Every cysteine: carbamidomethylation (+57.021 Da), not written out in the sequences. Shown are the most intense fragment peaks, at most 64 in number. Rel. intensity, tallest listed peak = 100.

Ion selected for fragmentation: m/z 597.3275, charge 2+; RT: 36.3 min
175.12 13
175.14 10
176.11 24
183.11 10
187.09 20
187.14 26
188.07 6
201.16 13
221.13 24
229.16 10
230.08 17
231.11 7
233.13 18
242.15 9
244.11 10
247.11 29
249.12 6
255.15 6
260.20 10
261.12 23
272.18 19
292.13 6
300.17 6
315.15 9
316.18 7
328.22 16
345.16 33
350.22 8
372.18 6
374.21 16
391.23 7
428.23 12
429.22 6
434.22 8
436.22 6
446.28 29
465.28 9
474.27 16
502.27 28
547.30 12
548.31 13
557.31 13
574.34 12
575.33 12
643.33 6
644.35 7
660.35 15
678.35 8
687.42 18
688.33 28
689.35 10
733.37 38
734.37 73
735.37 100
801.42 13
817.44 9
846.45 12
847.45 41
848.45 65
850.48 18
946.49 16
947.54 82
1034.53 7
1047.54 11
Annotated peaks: 183.11 [b2-CH4SO], 247.11 [b2], 260.20 [y2], 374.21 [internal PYL], 428.23 [internal LQW], 446.28 [y3], 474.27 [y7²⁺], 502.27 [internal PYLQ], 557.31 [y4-NH3], 574.34 [y4], 687.42 [y5], 850.48 [y6], 947.54 [y7], 1047.54 [b8]
Interpretation: VM[Oxidation]PYLQWIK
Reliability: very likely
Runners-up: none close
Molecular formula: C58H88N12O13S
Explained intensity: 26%
Cleavages seen: 7 of 8
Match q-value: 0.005
Further peaks fit a co-eluting peptide: TGWIGELGAMR/2 at m/z 595.80, with 175.12 [y1], 345.16 [b3], 434.22 [y4], 547.30 [y5], 733.37 [y7], 846.45 [y8]

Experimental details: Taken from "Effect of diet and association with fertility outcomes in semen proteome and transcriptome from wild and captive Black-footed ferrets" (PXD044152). Source organism: Mustela nigripes. Sample details: material: semen (pooled by diet group); method: C18 nanoLC 60 min, Orbitrap Exploris 480, data-dependent acquisition. Protein cleavage by trypsin.